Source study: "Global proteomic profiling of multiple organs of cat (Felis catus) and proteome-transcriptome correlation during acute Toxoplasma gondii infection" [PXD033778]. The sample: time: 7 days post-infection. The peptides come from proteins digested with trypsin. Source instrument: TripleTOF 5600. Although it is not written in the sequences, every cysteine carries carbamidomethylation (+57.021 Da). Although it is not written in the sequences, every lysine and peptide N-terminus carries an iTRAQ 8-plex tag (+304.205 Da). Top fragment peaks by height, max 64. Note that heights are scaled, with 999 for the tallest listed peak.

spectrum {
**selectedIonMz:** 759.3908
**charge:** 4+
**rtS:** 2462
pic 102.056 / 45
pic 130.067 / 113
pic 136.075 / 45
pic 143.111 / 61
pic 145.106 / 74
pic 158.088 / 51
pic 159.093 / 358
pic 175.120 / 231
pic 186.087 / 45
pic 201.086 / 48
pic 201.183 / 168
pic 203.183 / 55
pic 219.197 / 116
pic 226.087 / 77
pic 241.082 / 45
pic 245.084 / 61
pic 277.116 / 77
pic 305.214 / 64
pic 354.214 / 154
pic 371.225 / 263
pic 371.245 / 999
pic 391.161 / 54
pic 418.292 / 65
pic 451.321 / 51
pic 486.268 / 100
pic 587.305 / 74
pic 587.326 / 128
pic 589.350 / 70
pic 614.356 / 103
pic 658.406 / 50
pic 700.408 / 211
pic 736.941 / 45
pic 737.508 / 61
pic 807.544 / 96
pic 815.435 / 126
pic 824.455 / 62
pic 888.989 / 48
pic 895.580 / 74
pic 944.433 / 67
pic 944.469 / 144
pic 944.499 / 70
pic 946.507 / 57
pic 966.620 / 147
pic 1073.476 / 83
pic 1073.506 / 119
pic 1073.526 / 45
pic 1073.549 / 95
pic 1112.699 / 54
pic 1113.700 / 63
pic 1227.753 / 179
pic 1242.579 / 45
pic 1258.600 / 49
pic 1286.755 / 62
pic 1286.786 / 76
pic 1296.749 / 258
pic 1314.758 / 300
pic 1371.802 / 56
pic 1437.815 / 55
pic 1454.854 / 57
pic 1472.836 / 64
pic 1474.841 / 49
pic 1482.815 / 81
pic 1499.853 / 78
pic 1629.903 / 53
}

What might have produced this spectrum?
- KASAFNSWFENAEEDLTDPVR (0.99)

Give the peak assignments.
* 371.25 = y(3)
* 159.09 = imm(W)
* 1314.76 = b(7)
* 1296.75 = b(7)-H2O
* 175.12 = y(1)
* 700.41 = y(6)
* 1227.75 = b(6)
* 354.21 = y(3)-NH3
* 966.62 = b(4)
* 944.47 = y(8)
* 815.44 = y(7)
* 1073.51 = y(9)
* 486.27 = y(4)
* 1482.82 = b(8)-H2O
* 895.58 = b(3)
* 587.31 = y(5)
* 305.21 = whole tag
* 1113.70 = b(5)
* 824.46 = b(9)^2+
* 737.51 = b(1)
* 391.16 = int(FEN)
* 1629.90 = b(9)-H2O
* 1258.60 = y(11)
* 201.09 = int(AE)
* 888.99 = b(10)^2+
* 186.09 = int(NA)
* 102.06 = imm(E)

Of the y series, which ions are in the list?
y1, y3, y4, y5, y6, y7, y8, y9 and y11.

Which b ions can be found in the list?
b1, b3, b4, b5, b6, b7, b9 and b10.